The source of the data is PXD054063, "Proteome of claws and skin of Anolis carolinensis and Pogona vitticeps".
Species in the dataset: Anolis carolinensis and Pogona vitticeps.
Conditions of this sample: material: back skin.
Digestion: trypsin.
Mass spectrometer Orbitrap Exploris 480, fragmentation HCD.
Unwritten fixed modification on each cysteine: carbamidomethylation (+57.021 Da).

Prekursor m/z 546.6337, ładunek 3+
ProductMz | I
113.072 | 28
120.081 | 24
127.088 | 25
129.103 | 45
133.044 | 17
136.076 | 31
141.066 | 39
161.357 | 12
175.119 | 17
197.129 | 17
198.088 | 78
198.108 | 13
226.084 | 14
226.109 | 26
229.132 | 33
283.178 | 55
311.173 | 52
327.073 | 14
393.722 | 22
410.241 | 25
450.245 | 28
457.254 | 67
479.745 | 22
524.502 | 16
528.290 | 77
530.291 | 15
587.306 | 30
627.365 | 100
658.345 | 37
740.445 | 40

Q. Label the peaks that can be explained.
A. 175.12 = y1, 457.25 = y4, 229.13 = y4 2+, 528.29 = y5, 627.37 = y6, 740.45 = y7, 141.07 = b1, 198.09 = b2, 311.17 = b3, 410.24 = b4, 113.07 = a1, 283.18 = a3, 133.04 = immonium C(cam)

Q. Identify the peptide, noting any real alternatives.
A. [Carbamyl]-PGIVCTNLLVAPGQR [85%]

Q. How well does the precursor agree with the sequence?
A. The m/z calculates to 546.6312, so the error is +4.5 ppm.

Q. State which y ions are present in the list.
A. y1, y4, y5, y6 and y7.